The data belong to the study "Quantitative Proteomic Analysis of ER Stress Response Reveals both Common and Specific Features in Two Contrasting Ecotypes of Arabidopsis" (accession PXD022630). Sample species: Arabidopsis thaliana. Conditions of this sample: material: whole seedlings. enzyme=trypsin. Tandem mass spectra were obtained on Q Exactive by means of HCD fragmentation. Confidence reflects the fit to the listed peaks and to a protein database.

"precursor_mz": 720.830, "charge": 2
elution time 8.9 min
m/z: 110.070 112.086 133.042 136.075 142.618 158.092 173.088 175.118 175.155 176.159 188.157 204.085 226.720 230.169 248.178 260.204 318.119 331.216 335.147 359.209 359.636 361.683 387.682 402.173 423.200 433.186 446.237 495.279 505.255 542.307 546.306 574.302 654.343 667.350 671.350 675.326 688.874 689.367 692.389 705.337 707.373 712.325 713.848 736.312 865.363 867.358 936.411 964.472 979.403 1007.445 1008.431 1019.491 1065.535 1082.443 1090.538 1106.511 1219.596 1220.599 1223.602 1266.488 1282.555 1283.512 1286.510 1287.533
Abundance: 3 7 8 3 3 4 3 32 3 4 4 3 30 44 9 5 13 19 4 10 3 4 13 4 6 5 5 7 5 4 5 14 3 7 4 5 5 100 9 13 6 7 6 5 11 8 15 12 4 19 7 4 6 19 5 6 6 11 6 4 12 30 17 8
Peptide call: (+229.16)-ESQMC(+57.02)AAVC(+57.02)R, near certain, 99%
Molecular formula: C53[13C]4H98N17[15N]O19S3
Calculated monoisotopic mass: 1439.6522 Da
Intensity explained: 42%
Bonds covered: 9 of 9
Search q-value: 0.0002
Precursor neutral mass: 1439.645 Da
Order not shown by the fragments: none
Peaks accounted for: y1 (175.118), y2 (335.147), y4 (505.255), y6 (736.312), y7 (867.358), y9 (1082.443), b1 (359.209), b2 (446.237), b3 (574.302), b4 (705.337), b5 (865.363), b6 (936.411), b7 (1007.445), b8 (1106.511), y1-NH3 (158.092), y2-NH3 (318.119), a1 (331.216), a3 (546.306), parent-NH3^2 (712.325), int C(+57.02)AAV (402.173), imm. R-NH3 (112.086), imm. C(cam) (133.042), cleaved tag (230.169)